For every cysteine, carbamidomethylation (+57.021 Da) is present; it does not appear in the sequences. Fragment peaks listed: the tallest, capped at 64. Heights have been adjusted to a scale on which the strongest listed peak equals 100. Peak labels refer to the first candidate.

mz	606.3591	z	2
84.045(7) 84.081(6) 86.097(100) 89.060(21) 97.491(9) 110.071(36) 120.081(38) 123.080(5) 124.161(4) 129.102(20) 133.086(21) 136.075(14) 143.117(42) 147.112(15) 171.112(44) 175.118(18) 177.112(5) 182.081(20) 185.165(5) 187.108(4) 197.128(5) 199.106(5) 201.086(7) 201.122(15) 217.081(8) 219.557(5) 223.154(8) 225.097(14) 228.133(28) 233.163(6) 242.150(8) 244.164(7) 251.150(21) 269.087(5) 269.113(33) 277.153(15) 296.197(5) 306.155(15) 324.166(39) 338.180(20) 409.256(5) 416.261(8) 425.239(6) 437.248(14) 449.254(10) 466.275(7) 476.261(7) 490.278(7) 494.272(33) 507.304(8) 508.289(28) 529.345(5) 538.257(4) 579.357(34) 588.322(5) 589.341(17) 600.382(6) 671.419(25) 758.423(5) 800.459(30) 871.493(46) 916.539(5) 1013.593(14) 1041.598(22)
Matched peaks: 84.045 [imm E-H2O]; 86.097 [imm L/I]; 143.117 [a2]; 171.112 [b2]; 175.118 [y1]; 228.133 [b3]; 242.150 [int(GLA)]; 416.261 [y4]; 529.345 [y5]; 600.382 [y6]; 671.419 [y7]; 800.459 [y8]; 871.493 [y9]; 1041.598 [y11]
Peptide call: AVGLAEAALGLAR
Reliability: 0.99
Next best: n/a
Monoisotopic mass: 1210.7034 Da; Precursor neutral mass: 1210.704 Da

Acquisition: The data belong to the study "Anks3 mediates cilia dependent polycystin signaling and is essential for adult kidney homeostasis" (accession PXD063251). Species: Mus musculus. Anti-Anks3 immunoprecipitation with Protein G magnetic beads; SDS-PAGE, 75 kDa band excised, in-gel reduction, alkylation and trypsin digestion; nanoACQUITY C18 nanoLC, Orbitrap HCD MS/MS, label-free quantitation, triplicate injections. Recorded for this sample: strain: Pkd1 flox/flox; Pax8rtTA; TetOCre; material: primary kidney cell culture; extract: anti-Anks3 immunoprecipitate, 75 kDa gel band. Protease: trypsin. Measurements were performed with Q Exactive Plus as the instrument.